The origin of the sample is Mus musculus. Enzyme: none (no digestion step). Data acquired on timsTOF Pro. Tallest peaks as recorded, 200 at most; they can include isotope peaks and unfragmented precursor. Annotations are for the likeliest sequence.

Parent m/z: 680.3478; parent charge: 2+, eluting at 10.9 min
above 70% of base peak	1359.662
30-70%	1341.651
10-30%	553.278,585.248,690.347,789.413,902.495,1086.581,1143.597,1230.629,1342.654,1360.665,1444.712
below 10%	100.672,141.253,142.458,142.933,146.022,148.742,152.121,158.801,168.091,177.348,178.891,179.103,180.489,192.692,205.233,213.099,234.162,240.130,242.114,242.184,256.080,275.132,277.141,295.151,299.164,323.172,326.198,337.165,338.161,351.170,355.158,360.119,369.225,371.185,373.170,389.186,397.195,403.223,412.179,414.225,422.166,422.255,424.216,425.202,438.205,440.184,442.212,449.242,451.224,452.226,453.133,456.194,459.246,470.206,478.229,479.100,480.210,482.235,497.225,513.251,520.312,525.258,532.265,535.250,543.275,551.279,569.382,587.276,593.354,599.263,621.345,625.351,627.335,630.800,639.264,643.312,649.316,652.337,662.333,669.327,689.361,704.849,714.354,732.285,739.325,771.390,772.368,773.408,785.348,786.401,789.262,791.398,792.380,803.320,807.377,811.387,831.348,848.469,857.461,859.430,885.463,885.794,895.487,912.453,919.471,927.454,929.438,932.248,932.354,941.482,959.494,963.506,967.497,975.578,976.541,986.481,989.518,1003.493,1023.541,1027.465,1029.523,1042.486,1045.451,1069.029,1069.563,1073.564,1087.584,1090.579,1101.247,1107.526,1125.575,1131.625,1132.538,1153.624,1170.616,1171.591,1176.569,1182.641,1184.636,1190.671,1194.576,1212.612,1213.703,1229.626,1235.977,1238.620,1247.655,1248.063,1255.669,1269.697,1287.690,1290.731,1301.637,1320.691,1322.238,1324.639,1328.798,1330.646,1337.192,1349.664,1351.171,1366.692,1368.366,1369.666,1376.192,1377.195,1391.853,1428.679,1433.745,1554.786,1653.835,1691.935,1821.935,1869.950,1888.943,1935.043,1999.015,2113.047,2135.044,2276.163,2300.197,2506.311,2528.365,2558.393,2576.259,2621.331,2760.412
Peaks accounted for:
ion	m/z
y4	553.278
y5	690.347
y6	789.413
y7	902.495
y8	989.518
y9	1086.581
y10	1143.597
y11	1230.629
b9	963.506
y7-NH3	885.463
y9-NH3	1069.563
y10-H2O	1125.575
y11-H2O	1212.612
b10-H2O	1073.564
b11-H2O	1176.569
int. SGP	242.114
y9 iso1	1087.584
Best match: ESGPSIVHRKCF (very strong)
Elemental formula: C59H94N18O17S
Theoretical neutral mass: 1358.6765 Da
Error: +3.3 ppm
Bond coverage: 9 of 11
Measured neutral mass: 1358.681 Da